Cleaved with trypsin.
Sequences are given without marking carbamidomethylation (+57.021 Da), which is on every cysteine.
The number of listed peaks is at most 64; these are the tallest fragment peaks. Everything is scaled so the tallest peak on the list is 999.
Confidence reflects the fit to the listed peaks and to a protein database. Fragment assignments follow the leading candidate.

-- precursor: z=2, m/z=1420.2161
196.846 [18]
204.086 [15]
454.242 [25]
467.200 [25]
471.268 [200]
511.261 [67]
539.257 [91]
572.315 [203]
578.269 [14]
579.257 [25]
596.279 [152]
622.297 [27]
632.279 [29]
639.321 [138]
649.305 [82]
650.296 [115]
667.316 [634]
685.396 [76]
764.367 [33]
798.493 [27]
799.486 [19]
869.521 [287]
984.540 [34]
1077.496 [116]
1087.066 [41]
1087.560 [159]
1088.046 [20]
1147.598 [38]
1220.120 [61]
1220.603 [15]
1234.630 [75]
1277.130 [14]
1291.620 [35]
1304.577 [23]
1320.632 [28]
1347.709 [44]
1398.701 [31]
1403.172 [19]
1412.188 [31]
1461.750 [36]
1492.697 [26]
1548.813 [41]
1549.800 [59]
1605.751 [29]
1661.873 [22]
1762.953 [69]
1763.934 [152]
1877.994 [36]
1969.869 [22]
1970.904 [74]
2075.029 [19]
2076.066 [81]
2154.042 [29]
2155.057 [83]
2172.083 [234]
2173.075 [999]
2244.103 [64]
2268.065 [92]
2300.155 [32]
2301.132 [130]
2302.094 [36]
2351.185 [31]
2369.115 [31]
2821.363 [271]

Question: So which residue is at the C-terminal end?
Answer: R, arginine.

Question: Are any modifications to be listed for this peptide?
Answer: None.

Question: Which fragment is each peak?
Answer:
454.242,y4-NH3
471.268,y4
511.261,a5
539.257,b5
572.315,y5
578.269,b6-H2O
579.257,b6-NH3
596.279,b6
639.321,a7
649.305,b7-H2O
650.296,b7-NH3
667.316,b7
685.396,y6
764.367,b8
798.493,y7
869.521,y8
984.540,y9
1077.496,b11
1087.066,y20++
1147.598,y10
1234.630,y11
1291.620,b13
1347.709,y12
1461.750,y13
1492.697,b15
1548.813,y14
1661.873,y15
1762.953,y16
1877.994,y17
1970.904,b19
2076.066,y19
2155.057,b21
2173.075,y20
2301.132,y22
2351.185,b23-H2O
2369.115,b23

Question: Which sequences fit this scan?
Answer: SLSNHGAPPTDTLSNLSYDALITPAQR
Confidence: confident, 99%

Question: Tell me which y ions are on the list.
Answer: y4, y5, y6, y7, y8, y9, y10, y11, y12, y13, y14, y15, y16, y17, y19, y20 and y22.

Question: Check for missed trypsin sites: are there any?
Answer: It has none.

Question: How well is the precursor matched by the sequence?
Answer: The calculated m/z comes out at 1420.2147, for an error of +1.0 ppm.

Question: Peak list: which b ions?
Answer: b5, b6, b7, b8, b11, b13, b15, b19, b21 and b23.